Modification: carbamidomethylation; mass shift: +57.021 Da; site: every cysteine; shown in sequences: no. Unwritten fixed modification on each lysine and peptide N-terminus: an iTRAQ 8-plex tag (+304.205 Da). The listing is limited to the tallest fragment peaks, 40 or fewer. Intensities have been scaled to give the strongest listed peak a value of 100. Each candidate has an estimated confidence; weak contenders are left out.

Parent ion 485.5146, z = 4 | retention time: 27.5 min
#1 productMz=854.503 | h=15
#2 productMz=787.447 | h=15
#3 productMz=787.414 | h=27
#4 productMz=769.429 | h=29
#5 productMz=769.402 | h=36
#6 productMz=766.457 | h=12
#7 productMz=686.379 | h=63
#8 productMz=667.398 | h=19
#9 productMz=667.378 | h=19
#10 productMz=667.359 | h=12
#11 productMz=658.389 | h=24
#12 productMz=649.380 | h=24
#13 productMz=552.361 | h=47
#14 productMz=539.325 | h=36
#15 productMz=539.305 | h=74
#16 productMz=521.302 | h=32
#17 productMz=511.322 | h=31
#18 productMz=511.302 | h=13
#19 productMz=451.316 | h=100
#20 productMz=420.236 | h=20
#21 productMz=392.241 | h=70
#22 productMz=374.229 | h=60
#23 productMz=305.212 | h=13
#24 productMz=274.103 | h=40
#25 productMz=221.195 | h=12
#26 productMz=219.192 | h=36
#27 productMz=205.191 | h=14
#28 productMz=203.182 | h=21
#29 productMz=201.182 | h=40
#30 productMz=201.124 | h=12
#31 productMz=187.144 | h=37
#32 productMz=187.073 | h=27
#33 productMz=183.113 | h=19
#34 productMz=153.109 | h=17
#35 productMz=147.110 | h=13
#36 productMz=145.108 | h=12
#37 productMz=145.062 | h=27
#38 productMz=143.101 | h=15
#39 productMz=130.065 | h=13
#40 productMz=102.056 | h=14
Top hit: SFFTISGEVDTK
How sure: 99%
PTMs: only the fixed ones; Molecular formula: C74[13C]14H139N19[15N]2O27; Calculated monoisotopic mass: 1938.0560 Da; Share of listed intensity explained: 56%; Measured neutral mass: 1938.029 Da; Residues the ladder does not order: I5-E8
Peaks accounted for:
451.316 y1
552.361 y2
667.398 y3
766.457 y4
392.241 b1
539.305 b2
686.379 b3
787.414 b4
649.380 y3-H2O
521.302 b2-H2O
769.429 b4-H2O
511.322 a2
658.389 a3
183.113 int IS-H2O
201.124 int IS
274.103 int SGE
102.056 Imm-E
305.212 intact tag

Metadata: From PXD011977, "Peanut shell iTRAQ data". The sample was obtained from Arachis hypogaea. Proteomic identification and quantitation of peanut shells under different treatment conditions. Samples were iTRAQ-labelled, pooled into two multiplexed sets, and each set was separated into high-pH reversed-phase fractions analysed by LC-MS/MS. Experimental condition: run type: fraction series; material: shell; extract: high-pH reversed-phase peptide fraction; itraq channels: mixed treatment conditions. The peptides result from digestion with trypsin. Spectra were acquired on TripleTOF 5600.